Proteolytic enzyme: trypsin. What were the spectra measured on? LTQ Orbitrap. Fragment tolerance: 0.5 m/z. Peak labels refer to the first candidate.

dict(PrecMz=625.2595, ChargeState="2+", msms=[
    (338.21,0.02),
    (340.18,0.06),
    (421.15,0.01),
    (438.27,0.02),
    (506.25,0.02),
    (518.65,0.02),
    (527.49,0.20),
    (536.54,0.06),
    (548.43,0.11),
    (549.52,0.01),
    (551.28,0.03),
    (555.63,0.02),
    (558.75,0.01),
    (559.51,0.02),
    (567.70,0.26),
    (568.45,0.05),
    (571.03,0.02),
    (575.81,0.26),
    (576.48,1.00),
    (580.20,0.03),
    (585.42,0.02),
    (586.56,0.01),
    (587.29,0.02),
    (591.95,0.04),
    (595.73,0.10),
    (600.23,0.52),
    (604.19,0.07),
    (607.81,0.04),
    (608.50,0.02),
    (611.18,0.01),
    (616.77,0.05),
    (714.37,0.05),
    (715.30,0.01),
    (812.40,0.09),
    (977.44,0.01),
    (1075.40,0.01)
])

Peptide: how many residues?
Residues: 9.

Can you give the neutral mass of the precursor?
1248.504 Da, obtained as 2 × (m/z − 1.00728).

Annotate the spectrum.
340.18 b3-H3PO4; 438.27 b3; 548.43 y4; 549.52 y4 iso1; 576.48 parent-H3PO4(2+); 604.19 b5-H3PO4; 714.37 y6-H3PO4; 715.30 y6-H3PO4 iso1; 812.40 y6; 977.44 b8-H3PO4

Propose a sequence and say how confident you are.
NRS(+79.97)PS(+79.97)PLYR
Confidence: 0.98
Other candidates: none in contention